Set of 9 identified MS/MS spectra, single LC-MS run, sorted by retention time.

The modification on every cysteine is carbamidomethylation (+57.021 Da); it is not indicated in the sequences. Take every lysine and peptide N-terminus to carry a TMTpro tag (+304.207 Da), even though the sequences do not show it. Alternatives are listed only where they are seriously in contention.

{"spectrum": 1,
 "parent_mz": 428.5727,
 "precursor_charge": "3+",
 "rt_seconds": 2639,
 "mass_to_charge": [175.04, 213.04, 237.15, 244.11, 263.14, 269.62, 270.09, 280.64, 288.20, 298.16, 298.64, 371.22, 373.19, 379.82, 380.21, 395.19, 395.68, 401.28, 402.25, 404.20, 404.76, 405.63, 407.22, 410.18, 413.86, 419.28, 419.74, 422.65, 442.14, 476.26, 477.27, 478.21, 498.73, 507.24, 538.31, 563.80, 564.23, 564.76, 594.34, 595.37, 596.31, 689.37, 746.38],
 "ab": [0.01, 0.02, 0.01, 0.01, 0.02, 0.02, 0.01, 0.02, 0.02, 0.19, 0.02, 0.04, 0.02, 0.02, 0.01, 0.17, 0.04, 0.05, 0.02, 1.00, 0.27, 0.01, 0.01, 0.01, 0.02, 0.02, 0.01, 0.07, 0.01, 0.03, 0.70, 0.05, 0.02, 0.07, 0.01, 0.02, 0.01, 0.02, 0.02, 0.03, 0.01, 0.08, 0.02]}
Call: GDPDGHLLR 99%
Mods: only the fixed ones
Calculated mass: 1282.6954 Da
Bonds covered: 5 of 8
Protein: Glutamine synthetase family protein (KY5_2596, A0A291Q867)
Order taken from the database: G1-D2, P3-D4, L8-R9
Identified fragments: 401.28 (y3); 269.62 (y4(2+)); 595.37 (y5); 298.16 (y5(2+)); 404.20 (y7(2+)); 477.27 (b2); 689.37 (b4); 498.73 (b7(2+)); 395.19 (y7-18(2+)); 422.65 (parent-18(3+)); 478.21 (b2 iso1); 596.31 (y5 iso1)

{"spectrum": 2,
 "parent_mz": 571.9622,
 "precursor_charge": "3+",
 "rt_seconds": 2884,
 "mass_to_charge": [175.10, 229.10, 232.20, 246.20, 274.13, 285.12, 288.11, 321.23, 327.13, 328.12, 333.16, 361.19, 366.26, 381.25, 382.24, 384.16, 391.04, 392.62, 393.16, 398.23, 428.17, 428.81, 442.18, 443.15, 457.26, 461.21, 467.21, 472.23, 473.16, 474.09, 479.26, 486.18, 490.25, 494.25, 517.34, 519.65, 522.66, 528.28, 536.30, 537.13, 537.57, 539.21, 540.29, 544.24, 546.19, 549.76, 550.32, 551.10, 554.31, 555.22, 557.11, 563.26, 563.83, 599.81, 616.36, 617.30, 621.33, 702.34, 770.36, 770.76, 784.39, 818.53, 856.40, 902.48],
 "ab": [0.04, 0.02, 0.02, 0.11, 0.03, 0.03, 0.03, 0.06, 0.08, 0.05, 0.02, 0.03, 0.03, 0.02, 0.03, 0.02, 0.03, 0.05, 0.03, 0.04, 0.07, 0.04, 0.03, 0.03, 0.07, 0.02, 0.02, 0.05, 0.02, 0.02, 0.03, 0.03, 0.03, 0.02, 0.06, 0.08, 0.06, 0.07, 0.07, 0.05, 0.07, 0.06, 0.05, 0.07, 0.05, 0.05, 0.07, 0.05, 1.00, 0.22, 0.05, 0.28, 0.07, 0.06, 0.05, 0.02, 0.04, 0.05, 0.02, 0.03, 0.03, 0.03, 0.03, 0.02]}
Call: STQYADQVNEVR 90%
Mods: only the fixed ones
Calculated mass: 1712.8654 Da
Bonds covered: 6 of 11
Protein: Vanadium chloroperoxidase (KY5_2585c, A0A291Q7Z3)
Order taken from the database: S1-Q3, A5-Q7, N9-E10
Identified fragments: 175.10 (y1); 274.13 (y2); 517.34 (y4); 616.36 (y5); 621.33 (b3); 784.39 (b4); 617.30 (y5 iso1)

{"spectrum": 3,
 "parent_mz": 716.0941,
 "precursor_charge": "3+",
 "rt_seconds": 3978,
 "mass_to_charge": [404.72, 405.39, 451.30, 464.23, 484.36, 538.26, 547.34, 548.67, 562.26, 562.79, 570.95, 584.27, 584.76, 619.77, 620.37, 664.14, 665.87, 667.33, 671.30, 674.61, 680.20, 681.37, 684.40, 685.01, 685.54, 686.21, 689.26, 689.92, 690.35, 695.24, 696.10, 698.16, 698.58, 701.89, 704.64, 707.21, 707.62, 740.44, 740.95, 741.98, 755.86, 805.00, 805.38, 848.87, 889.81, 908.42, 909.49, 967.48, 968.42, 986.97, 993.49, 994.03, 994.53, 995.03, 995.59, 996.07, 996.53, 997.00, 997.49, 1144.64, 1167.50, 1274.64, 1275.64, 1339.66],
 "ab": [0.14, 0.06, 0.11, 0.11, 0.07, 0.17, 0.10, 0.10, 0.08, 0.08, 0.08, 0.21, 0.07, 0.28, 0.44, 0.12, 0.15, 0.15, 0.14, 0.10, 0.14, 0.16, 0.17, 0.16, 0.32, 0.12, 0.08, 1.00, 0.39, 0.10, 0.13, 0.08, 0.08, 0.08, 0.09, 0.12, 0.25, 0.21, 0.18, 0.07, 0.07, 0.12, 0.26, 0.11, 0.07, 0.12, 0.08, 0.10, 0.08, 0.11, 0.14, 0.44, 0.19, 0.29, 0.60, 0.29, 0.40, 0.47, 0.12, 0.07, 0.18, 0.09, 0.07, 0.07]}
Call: KAPAFDQLESK 90%
Mods: only the fixed ones
Calculated mass: 2145.2615 Da
Bonds covered: 7 of 10
Protein: ATP synthase subunit beta (atpD, A0A291QFM2)
Order taken from the database: K1-A2, P3-F5
Identified fragments: 451.30 (y1); 538.26 (y2); 667.33 (y3); 908.42 (y5); 404.72 (b2(2+)); 562.79 (b5(2+)); 619.77 (b6(2+)); 684.40 (b7(2+)); 740.44 (b8(2+)); 805.38 (b9(2+)); 848.87 (b10(2+)); 909.49 (y5 iso1)

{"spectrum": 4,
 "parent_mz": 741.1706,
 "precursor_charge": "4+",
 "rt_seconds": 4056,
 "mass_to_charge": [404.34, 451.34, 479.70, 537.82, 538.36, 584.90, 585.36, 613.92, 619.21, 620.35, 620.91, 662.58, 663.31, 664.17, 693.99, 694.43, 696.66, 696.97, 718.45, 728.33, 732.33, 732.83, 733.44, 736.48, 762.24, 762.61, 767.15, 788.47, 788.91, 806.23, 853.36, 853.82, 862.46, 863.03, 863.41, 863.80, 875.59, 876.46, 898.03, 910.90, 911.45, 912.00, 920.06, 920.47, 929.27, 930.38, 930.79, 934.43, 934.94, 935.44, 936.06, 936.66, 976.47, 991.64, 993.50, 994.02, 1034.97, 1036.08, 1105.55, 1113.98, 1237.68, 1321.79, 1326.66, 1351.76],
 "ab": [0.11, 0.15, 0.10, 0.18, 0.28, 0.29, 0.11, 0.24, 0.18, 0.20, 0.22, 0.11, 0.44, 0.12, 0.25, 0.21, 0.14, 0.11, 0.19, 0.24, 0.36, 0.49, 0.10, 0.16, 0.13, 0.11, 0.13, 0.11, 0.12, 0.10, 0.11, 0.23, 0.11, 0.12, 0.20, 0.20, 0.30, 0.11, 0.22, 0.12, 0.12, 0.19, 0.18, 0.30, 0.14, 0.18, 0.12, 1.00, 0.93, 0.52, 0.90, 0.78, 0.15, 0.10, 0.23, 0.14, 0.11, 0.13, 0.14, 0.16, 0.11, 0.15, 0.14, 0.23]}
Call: VSGDVLTFNGGHSFAKPTSK 99%
Mods: only the fixed ones
Calculated mass: 2960.6541 Da
Bonds covered: 12 of 19
Protein: GH64 domain-containing protein (KY5_7068c, A0A291QKP8)
Order taken from the database: S2-D4, H12-S13, F14-K16, P17-T18
Identified fragments: 451.34 (y1); 538.36 (y2); 736.48 (y4); 693.99 (y7(2+)); 806.23 (y9(2+)); 863.41 (y11(2+)); 920.06 (y12(2+)); 613.92 (y12(3+)); 993.50 (y13(2+)); 696.66 (y14(3+)); 404.34 (b1); 663.31 (b4); 762.61 (b5); 875.59 (b6); 976.47 (b7); 1237.68 (b9); 1351.76 (b11); 788.47 (b13(2+)); 1113.98 (b16(2+)); 718.45 (y4-18); 664.17 (b4 iso1); 876.46 (b6 iso1)

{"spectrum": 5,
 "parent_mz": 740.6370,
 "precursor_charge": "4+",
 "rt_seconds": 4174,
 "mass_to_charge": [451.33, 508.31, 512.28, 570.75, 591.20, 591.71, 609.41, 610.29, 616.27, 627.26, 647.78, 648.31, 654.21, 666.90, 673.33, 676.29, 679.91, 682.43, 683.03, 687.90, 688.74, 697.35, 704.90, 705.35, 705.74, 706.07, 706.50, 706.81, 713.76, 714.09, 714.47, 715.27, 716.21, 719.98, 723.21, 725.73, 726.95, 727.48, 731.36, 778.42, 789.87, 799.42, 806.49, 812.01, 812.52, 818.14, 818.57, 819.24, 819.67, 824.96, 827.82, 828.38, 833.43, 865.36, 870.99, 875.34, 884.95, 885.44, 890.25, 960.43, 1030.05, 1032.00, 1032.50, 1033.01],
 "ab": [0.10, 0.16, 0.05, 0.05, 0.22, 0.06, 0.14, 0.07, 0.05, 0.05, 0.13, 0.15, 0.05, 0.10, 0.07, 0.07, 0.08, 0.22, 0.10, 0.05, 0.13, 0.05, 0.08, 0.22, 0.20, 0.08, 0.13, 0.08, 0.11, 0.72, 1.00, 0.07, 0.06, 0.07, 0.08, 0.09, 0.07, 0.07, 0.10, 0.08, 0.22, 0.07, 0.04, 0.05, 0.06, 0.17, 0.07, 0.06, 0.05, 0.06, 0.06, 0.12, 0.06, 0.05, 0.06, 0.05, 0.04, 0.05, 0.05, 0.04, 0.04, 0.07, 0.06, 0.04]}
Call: YTQPCQVIGGTSGSPVIDDATGK 99%
Mods: only the fixed ones
Calculated mass: 2958.5254 Da
Bonds covered: 6 of 22
Protein: Serine protease (KY5_7358c, A0A291QLI5)
Order taken from the database: Y1-Q3, P4-T11, G13-A20
Identified fragments: 451.33 (y1); 508.31 (y2); 609.41 (y3); 682.43 (y11(2+)); 725.73 (y12(2+)); 697.35 (b3); 789.87 (b12-18(2+)); 610.29 (y3 iso1)

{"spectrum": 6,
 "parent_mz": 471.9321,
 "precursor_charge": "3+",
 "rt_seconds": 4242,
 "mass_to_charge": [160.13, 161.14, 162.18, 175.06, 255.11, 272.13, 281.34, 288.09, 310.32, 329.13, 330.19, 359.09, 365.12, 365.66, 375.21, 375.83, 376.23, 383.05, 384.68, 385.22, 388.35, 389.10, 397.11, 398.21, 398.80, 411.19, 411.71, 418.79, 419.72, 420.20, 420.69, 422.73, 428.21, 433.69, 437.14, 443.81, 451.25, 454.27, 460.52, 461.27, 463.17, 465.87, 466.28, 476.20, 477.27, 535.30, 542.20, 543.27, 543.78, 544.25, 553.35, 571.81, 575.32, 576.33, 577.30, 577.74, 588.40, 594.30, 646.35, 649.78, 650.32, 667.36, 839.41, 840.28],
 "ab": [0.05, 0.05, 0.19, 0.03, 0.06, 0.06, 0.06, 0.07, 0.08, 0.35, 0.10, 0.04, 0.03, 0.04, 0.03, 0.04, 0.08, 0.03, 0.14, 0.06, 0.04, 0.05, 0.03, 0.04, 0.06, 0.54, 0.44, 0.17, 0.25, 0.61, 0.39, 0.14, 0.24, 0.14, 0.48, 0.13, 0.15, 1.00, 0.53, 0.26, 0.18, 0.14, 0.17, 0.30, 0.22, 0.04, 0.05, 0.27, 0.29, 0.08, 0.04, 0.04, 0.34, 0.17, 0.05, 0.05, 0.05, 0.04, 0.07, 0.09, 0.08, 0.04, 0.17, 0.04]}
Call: TFNTAVFGPR 99%
Mods: only the fixed ones
Calculated mass: 1412.7737 Da
Bonds covered: 8 of 9
Protein: Peptidase S8/S53 domain-containing protein (KY5_5080, A0A291QEW0)
Order taken from the database: T1-F2
Identified fragments: 175.06 (y1); 272.13 (y2); 329.13 (y3); 476.20 (y4); 575.32 (y5); 288.09 (y5(2+)); 646.35 (y6); 553.35 (b2); 667.36 (b3); 839.41 (b5); 420.20 (b5(2+)); 543.78 (b7(2+)); 571.81 (b8(2+)); 255.11 (y2-17); 535.30 (b2-18); 650.32 (b3-17); 411.19 (b5-18(2+)); 465.87 (parent-18(3+)); 840.28 (b5 iso1)

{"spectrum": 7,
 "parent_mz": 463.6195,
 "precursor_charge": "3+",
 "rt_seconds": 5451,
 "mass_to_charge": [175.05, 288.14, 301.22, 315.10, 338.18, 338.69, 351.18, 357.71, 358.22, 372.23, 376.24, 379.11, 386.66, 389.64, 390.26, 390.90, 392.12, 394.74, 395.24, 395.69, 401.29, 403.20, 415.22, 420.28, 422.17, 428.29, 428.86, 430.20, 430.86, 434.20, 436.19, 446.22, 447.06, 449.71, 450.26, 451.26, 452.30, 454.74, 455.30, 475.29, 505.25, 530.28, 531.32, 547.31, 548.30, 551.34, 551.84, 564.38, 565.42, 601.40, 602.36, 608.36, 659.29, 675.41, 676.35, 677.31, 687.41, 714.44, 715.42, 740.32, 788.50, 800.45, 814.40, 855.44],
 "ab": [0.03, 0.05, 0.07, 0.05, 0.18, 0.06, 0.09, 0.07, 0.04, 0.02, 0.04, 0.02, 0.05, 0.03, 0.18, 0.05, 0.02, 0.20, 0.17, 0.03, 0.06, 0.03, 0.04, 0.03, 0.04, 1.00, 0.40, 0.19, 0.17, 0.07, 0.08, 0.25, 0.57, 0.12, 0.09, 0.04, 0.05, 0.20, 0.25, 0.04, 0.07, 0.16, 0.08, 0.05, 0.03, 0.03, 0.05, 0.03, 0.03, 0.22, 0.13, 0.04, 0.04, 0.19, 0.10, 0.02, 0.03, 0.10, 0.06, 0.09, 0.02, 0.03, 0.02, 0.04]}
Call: ELQIAELLR 90%
Mods: only the fixed ones
Calculated mass: 1387.8360 Da
Bonds covered: 8 of 8
Order taken from the database: none
Identified fragments: 175.05 (y1); 288.14 (y2); 401.29 (y3); 530.28 (y4); 601.40 (y5); 301.22 (y5(2+)); 714.44 (y6); 357.71 (y6(2+)); 434.20 (b1); 547.31 (b2); 675.41 (b3); 338.18 (b3(2+)); 788.50 (b4); 394.74 (b4(2+)); 430.20 (b5(2+)); 551.34 (b7(2+)); 676.35 (b3 iso1); 715.42 (y6 iso1)

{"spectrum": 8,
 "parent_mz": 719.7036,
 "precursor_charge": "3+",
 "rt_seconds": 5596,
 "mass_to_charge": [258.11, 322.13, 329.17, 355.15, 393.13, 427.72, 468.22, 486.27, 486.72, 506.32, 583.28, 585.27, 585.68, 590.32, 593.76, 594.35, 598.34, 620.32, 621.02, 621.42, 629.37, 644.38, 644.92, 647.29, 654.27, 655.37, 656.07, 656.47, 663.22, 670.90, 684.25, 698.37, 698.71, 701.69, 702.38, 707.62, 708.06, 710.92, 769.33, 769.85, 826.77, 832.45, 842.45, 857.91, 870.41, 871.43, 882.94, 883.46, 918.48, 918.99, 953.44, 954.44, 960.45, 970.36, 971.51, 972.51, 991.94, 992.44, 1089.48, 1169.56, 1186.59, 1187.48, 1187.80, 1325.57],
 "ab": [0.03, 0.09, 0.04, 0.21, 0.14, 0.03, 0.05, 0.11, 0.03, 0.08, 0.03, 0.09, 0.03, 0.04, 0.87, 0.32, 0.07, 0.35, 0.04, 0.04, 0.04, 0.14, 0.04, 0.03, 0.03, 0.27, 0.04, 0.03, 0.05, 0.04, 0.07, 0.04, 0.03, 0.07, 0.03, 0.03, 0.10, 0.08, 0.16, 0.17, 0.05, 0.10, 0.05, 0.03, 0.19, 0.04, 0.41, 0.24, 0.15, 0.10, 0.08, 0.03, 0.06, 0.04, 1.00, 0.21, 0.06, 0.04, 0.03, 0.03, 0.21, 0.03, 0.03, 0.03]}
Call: YDTWTPEQLVNLAM[Oxidation]R 99%
Mods: oxidation on M14
Calculated mass: 2156.0897 Da
Bonds covered: 13 of 14
Protein: D-alanyl-D-alanine carboxypeptidase (KY5_2768c, A0A291Q8D9)
Order taken from the database: L9-V10
Identified fragments: 322.13 (y2); 393.13 (y3); 506.32 (y4); 620.32 (y5); 832.45 (y7); 960.45 (y8); 1089.48 (y9); 1186.59 (y10); 593.76 (y10(2+)); 644.38 (y11(2+)); 468.22 (b1); 583.28 (b2); 684.25 (b3); 870.41 (b4); 971.51 (b5); 486.27 (b5(2+)); 1325.57 (b8); 663.22 (b8(2+)); 769.85 (b10(2+)); 882.94 (b12(2+)); 918.48 (b13(2+)); 991.94 (b14(2+)); 702.38 (y6-17); 953.44 (b5-18); 590.32 (b7-18(2+)); 654.27 (b8-18(2+)); 710.92 (b9-18(2+)); 842.45 (a4); 585.27 (y10-17(2+) or y10-18(2+)); 871.43 (b4 iso1); 954.44 (b5-18 iso1); 972.51 (b5 iso1); 1187.48 (y10 iso1)

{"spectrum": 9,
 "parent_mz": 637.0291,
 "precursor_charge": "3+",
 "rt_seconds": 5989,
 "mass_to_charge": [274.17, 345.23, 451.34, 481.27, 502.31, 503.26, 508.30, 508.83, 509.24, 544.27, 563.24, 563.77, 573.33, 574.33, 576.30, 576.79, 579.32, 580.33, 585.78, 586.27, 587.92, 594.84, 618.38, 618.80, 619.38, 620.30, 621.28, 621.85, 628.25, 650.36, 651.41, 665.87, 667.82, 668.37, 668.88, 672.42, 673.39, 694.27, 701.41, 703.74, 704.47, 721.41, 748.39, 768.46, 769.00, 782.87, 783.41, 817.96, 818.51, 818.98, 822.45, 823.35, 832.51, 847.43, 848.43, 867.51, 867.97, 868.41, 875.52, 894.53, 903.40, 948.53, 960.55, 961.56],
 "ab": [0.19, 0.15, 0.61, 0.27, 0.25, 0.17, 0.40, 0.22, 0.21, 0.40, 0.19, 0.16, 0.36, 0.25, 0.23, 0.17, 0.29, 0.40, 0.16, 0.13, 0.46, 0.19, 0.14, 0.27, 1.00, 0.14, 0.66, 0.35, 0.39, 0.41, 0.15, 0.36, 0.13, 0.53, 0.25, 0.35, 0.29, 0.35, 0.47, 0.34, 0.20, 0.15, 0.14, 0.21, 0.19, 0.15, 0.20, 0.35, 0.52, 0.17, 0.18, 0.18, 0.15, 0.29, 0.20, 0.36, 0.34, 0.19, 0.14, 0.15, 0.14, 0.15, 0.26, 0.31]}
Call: LGLGEELATAAAYAVR 90%
Mods: only the fixed ones
Calculated mass: 1908.0641 Da
Bonds covered: 9 of 15
Protein: Ribokinase (rbsK, A0A291QIF6)
Order taken from the database: L1-E6, L7-A8
Identified fragments: 274.17 (y2); 345.23 (y3); 508.30 (y4); 579.32 (y5); 650.36 (y6); 721.41 (y7); 822.45 (y8); 903.40 (b6); 544.27 (b8(2+)); 594.84 (b9(2+)); 665.87 (b11(2+)); 701.41 (b12(2+)); 782.87 (b13(2+)); 818.51 (b14(2+)); 867.97 (b15(2+)); 875.52 (a6 or y9-18); 651.41 (y6 iso1)

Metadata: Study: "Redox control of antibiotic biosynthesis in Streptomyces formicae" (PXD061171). Species of origin: Streptomyces formicae. Sample details: material: whole-cell biomass; medium: SFM agar; time: 5 days growth. Proteins were digested with trypsin. The spectra come from Orbitrap Eclipse, and fragmentation was by CID. Expect fragment mass errors of up to 0.5 m/z.